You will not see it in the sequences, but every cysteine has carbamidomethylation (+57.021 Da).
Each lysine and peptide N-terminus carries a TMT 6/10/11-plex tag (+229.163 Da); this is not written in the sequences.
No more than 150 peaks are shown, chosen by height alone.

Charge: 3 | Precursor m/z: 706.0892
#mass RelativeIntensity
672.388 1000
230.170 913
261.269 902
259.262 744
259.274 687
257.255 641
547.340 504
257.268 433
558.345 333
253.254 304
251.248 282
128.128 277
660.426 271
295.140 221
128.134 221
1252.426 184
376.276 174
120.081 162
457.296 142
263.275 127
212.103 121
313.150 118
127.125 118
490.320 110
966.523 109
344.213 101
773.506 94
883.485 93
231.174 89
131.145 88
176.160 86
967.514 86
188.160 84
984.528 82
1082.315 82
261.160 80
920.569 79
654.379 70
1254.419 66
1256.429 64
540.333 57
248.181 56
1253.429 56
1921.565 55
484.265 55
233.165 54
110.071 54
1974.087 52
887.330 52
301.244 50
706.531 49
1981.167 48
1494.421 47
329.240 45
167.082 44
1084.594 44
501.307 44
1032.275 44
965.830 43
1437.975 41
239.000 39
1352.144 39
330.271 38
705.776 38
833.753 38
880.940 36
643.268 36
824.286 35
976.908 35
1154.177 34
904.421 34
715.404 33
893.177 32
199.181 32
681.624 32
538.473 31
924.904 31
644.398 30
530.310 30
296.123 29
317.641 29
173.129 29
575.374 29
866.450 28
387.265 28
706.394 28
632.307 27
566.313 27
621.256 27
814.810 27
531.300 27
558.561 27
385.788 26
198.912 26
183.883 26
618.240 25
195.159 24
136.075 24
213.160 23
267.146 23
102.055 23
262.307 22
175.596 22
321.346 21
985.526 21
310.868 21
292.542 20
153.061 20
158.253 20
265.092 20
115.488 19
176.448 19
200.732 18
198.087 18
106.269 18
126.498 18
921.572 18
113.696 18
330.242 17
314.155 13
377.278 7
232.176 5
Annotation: 672.388 = b4, 230.170 = whole tag, 547.340 = y3, 558.345 = b3, 128.128 = tag reporter, 660.426 = y4, 295.140 = internal TNP-H2O, 128.134 = tag reporter, 376.276 = y1, 120.081 = immonium F, 457.296 = b2, 313.150 = internal TNP, 127.125 = tag reporter, 490.320 = y2, 966.523 = b7-H2O, 344.213 = b1, 773.506 = y5, 883.485 = b6, 231.174 = whole tag M+1, 131.145 = tag reporter, 967.514 = b7-NH3, 984.528 = b7, 920.569 = y6, 654.379 = b4-H2O, 540.333 = b3-H2O, 530.310 = y3-NH3, 866.450 = b6-NH3, 985.526 = b7 M+1, 921.572 = y6 M+1, 314.155 = internal TNP M+1, 377.278 = y1 M+1, 232.176 = whole tag M+2
What it could be:
* NLTNPNTVIFLIGNK (99%)
Monoisotopic mass: 2115.2458 Da; Precursor error: +0.0 ppm; Share of listed intensity explained: 44%; Bonds covered: 12 of 14; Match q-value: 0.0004; From protein: Ras-related protein Rab-14 (MGAL_10B031059, A0A8B6CUP7); Taxon: Mytilus galloprovincialis; Precursor neutral mass: 2115.246 Da; Stretches of unproven order: P5-N6, V8-I9

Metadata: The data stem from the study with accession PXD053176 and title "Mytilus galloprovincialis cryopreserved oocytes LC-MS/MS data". The specimen is from Mytilus galloprovincialis. Sample conditions: material: oocytes; multiplexed conditions: seawater control, DMSO 1.5 M, ethylene glycol 1.5 M, each cryoprotectant with flash freezing or monitored slow freezing; fraction: 8. Protein cleavage by trypsin. The measurements were made on LTQ Orbitrap Elite.